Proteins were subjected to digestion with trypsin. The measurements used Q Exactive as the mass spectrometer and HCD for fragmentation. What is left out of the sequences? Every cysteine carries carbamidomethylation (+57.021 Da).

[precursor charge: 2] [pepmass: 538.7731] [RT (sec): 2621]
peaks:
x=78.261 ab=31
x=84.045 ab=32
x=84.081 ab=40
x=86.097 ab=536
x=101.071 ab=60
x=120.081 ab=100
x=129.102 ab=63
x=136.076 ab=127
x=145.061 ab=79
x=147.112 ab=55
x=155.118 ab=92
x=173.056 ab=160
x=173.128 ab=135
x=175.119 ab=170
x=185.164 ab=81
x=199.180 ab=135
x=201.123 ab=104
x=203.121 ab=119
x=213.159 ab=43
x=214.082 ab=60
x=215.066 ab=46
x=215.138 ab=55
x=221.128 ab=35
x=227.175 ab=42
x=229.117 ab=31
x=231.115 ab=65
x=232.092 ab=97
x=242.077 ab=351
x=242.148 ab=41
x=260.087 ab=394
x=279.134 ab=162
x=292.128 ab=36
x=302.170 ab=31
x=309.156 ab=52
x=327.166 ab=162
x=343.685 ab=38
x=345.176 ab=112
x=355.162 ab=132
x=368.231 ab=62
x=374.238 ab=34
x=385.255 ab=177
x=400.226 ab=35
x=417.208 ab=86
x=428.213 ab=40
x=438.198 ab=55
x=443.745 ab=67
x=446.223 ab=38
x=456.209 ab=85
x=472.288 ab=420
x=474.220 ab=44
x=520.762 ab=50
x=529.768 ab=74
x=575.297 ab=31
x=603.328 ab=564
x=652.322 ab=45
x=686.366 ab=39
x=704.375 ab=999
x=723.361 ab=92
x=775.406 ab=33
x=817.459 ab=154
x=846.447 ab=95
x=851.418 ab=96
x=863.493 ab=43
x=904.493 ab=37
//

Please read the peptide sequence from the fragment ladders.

The neutral mass calculated from the precursor m/z 538.7731 and charge 2+ is 1075.532 Da.

y series, C-terminal end first, starting from the mass of water plus a proton (19.018):
y1 175.119: +156.101 = R
y3 385.255: +210.136 = a gap that fits L/I + P (order open)
y4 472.288: +87.033 = S
y5 603.328: +131.040 = M
y6 704.375: +101.047 = T
y7 817.459: +113.084 = L/I
y8 904.493: +87.034 = S
The gap from the last y ion to the whole peptide (MH+) is 172.05, which corresponds to a gap that fits D + G (order open)

The b-ion series, read from the N-terminus, with a start of 1.007 (one proton):
b2 173.056: +172.049 = a gap that fits D + G (order open)
b3 260.087: +87.031 = S
b5 474.220: +214.133 = a gap that fits L/I + T (order open)

So far the sequence reads <172.049>SLTMS<210.136>R, with masses in place of the unread parts. Leu and Ile weigh the same, so both are written L.

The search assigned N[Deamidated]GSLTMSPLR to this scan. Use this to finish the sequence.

N[Deamidated]G accounts for the 172.049 gap (calc. 172.048).
PL accounts for the 210.136 gap (calc. 210.137).
The whole peptide comes to 1075.533 Da, against 1075.532 measured.

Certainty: 99%
Ions assigned:
y1: 175.119
y3: 385.255
y4: 472.288
y5: 603.328
y5^2: 302.170
y6: 704.375
y7: 817.459
y8: 904.493
b2: 173.056
b3: 260.087
b5: 474.220
y3-17: 368.231
y6-18: 686.366
y6-18^2: 343.685
y7-18^2: 400.226
y8-18^2: 443.745
b3-18: 242.077
b4-18: 355.162
b5-18: 456.209
a2: 145.061
a3: 232.092
a5: 446.223
precursor-18^2: 529.768
int(SL-28): 173.128
int(SL): 201.123
int(LT): 215.138
imm. L/I: 86.097